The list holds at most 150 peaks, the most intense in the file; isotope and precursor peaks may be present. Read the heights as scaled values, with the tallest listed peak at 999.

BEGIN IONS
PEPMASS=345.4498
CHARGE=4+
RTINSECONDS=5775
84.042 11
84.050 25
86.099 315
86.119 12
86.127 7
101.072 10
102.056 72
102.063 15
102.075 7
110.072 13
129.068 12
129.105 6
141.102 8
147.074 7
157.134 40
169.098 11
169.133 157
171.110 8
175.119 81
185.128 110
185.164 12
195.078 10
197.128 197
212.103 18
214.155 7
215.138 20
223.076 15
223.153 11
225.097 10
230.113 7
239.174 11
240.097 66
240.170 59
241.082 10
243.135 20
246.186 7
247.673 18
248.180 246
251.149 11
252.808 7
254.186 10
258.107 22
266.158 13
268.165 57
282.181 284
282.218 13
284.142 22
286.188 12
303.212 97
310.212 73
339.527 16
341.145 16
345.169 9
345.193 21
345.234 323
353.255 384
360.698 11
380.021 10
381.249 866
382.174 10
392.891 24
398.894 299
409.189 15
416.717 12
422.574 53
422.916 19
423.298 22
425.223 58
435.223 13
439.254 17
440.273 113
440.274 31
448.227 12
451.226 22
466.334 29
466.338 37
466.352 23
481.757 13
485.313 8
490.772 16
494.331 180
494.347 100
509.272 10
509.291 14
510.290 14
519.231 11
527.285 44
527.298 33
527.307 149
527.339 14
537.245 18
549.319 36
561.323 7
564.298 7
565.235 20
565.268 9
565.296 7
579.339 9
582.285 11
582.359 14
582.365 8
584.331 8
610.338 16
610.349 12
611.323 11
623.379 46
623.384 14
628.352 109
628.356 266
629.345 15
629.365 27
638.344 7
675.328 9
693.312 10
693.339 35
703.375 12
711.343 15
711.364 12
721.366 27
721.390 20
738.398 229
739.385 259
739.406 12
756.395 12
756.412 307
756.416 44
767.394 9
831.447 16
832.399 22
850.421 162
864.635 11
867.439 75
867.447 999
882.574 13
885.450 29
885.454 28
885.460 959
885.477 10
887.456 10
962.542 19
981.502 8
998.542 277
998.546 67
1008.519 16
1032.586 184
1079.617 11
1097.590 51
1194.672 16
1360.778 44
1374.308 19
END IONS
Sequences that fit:
1) IAPVIEQTSHKR, 99%
PTMs: none | Theoretical neutral mass: 1377.7728 Da | Precursor error: -2.0 ppm | Bonds covered: 11 of 11 | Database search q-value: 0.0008 | Protein match: Beta sliding clamp (dnaN, O25242) | Position in protein: 141-152 | Taxon: Helicobacter pylori | Residues the ladder does not order: none
Ion assignments:
175.119 → y1
303.212 → y2
440.273 → y3
527.307 → y4
628.352 → y5
756.412 → y6
252.808 → y6^3
885.454 → y7
998.542 → y8
1097.590 → y9
1194.672 → y10
398.894 → y10^3
422.574 → y11^3
185.128 → b2
282.181 → b3
381.249 → b4
494.331 → b5
623.379 → b6
286.188 → y2-NH3
509.291 → y4-H2O
610.338 → y5-H2O
611.323 → y5-NH3
738.398 → y6-H2O
739.385 → y6-NH3
867.447 → y7-H2O
981.502 → y8-NH3
490.772 → y8-H2O^2
157.134 → a2
254.186 → a3
353.255 → a4
466.338 → a5
141.102 → int AP-CO
169.098 → int AP
169.133 → int PV-CO
197.128 → int PV
212.103 → int QT-H2O
215.138 → int IE-CO
225.097 → int SH
230.113 → int QT
240.097 → int EQ-H2O
243.135 → int IE
258.107 → int EQ
268.165 → int APV
310.212 → int PVI
439.254 → int PVIE
86.099 → imm(L/I)
101.072 → imm(Q)
102.056 → imm(E)
110.072 → imm(H)
739.406 → y6-H2O isotope

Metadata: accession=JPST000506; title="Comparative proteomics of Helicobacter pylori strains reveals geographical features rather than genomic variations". Peptides were produced with trypsin as the protease.